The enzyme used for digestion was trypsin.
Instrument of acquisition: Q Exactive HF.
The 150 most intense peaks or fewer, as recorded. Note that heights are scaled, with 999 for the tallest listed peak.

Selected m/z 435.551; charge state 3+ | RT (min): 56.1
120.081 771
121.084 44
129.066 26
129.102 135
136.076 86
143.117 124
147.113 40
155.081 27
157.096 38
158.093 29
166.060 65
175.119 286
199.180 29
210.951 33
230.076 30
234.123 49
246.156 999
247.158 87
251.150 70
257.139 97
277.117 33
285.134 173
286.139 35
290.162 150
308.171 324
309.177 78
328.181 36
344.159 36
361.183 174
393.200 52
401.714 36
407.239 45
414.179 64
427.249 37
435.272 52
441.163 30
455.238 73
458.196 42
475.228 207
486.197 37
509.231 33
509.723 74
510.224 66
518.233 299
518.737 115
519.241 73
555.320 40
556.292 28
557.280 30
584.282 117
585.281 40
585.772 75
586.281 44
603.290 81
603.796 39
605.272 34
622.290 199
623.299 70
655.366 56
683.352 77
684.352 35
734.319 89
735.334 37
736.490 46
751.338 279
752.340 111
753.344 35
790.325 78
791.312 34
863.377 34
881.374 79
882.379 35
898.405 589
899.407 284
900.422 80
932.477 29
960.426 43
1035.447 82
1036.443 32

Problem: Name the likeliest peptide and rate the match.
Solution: VGIHFEFNDAR (99%)

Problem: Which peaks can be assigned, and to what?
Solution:
y_1	175.119
y_2	246.156
y_3	361.183
y_4	475.228
y_5	622.290
y_6	751.338
y_7	898.405
y_8	1035.447
y_8++	518.233
y_10++	603.290
b_2	157.096
b_4	407.239
b_6	683.352
y_1-NH3	158.093
y_3-NH3	344.159
y_4-NH3	458.196
y_5-NH3	605.272
y_6-NH3	734.319
y_7-NH3	881.374
y_8-H2O++	509.231
y_8-NH3++	509.723
a_2	129.102
int(ND)	230.076
int(IH)	251.150
int(HF-CO)	257.139
int(FE)	277.117
int(HF)	285.134
int(GIH)	308.171
int(HFE)	414.179
int(GIHF)	455.238
immonium F	120.081
immonium F iso1	121.084
y_2 iso1	247.158
int(HF) iso1	286.139
int(GIH) iso1	309.177
y_8-NH3++ iso1	510.224
y_8++ iso1	518.737
y_8++ iso2	519.241
y_10++ iso1	603.796
y_5 iso1	623.299
b_6 iso1	684.352
y_6 iso1	752.340
y_6 iso2	753.344
y_7-NH3 iso1	882.379
y_7 iso1	899.407
y_8 iso1	1036.443

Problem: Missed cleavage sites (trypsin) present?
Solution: Missed cleavages: none.